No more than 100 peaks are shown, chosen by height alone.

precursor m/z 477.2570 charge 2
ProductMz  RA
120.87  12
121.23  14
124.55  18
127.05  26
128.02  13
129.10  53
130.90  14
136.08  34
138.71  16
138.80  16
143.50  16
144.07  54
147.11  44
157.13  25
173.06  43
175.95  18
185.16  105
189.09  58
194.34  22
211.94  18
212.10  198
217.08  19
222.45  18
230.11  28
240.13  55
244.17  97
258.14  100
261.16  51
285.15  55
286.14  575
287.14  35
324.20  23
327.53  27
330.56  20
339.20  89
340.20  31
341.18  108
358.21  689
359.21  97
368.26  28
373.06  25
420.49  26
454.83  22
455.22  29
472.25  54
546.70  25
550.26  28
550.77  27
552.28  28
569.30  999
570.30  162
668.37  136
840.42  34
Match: GDLVPNPNK
Confidence in the match: high
Runners-up: none close
Calculated monoisotopic mass: 952.4978 Da
Precursor mass error: +1.7 ppm
Intensity explained: 77%
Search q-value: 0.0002
Observed mass: 952.499 Da
Order taken from the database: G1-D2
Peak annotations: y1-H2O (129.10) | y1 (147.11) | b2 (173.06) | internal-PN (212.10) | a3 (258.14) | y2 (261.16) | y5(2+) (285.15) | b3 (286.14) | b3 isotope (287.14) | y3-H2O (340.20) | y3-NH3 (341.18) | y3 (358.21) | y3 isotope (359.21) | y4-NH3 (455.22) | y4 (472.25) | y5-NH3 (552.28) | y5 (569.30) | y5 isotope (570.30) | y6 (668.37)

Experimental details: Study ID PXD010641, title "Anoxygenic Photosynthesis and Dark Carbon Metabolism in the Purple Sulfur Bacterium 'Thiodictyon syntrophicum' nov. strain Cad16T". In terms of species, the sample is from Candidatus Thiodictyon syntrophicum str. Cad16. Recorded for this sample: strain: Cad16T; genome: GCA_002813775.1; material: cells from in situ dialysis bag culture; medium: autotrophic Pfennig's medium II; setting: Lake Cadagno chemocline, in situ. The proteins were cleaved with trypsin. Note that the data were acquired on Q Exactive with HCD fragmentation.